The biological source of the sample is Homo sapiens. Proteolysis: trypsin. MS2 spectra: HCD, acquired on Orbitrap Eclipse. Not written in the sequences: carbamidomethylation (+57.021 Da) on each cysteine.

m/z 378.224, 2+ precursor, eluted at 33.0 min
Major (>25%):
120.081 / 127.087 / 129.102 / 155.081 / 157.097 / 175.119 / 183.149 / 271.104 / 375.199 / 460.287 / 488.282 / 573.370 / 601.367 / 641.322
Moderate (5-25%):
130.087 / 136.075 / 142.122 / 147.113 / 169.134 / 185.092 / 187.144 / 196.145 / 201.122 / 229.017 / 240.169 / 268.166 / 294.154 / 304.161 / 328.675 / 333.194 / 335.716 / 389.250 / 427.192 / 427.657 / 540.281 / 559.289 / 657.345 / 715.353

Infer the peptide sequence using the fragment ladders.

The 2+ precursor ion, m/z 378.224, has neutral mass 754.433 Da.

y ladder from the C-terminus, baseline water + proton = 19.018:
y1 175.119: +156.101 = R
y2 304.161: +129.042 = E
y3 375.199: +71.038 = A
y4 488.282: +113.083 = L/I
y5 601.367: +113.085 = L/I
From the last y ion to the whole peptide (MH+): 154.07 = tentatively G + P, order unknown

b-ion series, N-terminus onward, starting at 1.007 (a proton):
b2 155.081: +154.074 = tentatively G + P, order unknown
b3 268.166: +113.085 = L/I

So far the sequence reads {154.074}LLAER, with masses in place of the unread parts. L stands for leucine or isoleucine, which have the same mass.

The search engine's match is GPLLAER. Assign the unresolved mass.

The gap of 154.074 is GP, calculated 154.074.
Its calculated mass is 754.434 Da, and the precursor gives 754.433.

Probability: 99%
Assigned peaks: y1 at 175.119, y2 at 304.161, y3 at 375.199, y4 at 488.282, y5 at 601.367, b2 at 155.081, b3 at 268.166, a2 at 127.087, a3 at 240.169